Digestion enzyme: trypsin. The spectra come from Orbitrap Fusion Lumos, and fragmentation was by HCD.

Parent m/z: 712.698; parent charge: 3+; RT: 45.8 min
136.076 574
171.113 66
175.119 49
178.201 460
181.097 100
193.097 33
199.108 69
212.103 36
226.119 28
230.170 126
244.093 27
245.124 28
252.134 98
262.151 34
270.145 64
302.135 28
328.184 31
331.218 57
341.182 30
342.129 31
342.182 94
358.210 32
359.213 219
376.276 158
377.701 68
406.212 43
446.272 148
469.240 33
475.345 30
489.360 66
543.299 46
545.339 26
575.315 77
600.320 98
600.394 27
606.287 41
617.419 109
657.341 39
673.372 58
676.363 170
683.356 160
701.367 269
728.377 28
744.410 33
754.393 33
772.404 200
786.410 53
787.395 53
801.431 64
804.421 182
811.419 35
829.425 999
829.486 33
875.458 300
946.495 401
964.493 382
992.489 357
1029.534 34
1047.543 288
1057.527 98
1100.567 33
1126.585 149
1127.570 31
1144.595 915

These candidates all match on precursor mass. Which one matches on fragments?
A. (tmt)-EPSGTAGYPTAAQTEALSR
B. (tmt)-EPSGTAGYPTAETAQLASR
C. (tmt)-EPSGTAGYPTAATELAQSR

It is A, (tmt)-EPSGTAGYPTAAQTEALSR. b and y ion matches: 17 for A, 14 for B and 14 for C.

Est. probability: 99%
Peak labels:
829.425 b7
1144.595 y11
136.076 imm. Y
946.495 y9
964.493 a8
992.489 b8
875.458 y8
1047.543 y10
701.367 b5
359.213 b1
772.404 b6
804.421 y7
676.363 y6
683.356 b5-18
1126.585 y11-18
446.272 y4
230.170 whole tag
181.097 PT-18 internal
252.134 PTA-18 internal
600.320 b4
575.315 y5
199.108 PT internal
171.113 PT-28 internal
801.431 a7
270.145 PTA internal
673.372 a5
331.218 a1
787.395 y7-17
786.410 y7-18
175.119 y1
543.299 b3
811.419 b7-18
262.151 y2
1029.534 y10-18
744.410 a6
469.240 PTAAQ internal
754.393 b6-18
358.210 y3-17
1127.570 y11-17
341.182 PTAA internal
302.135 TEA internal
245.124 y2-17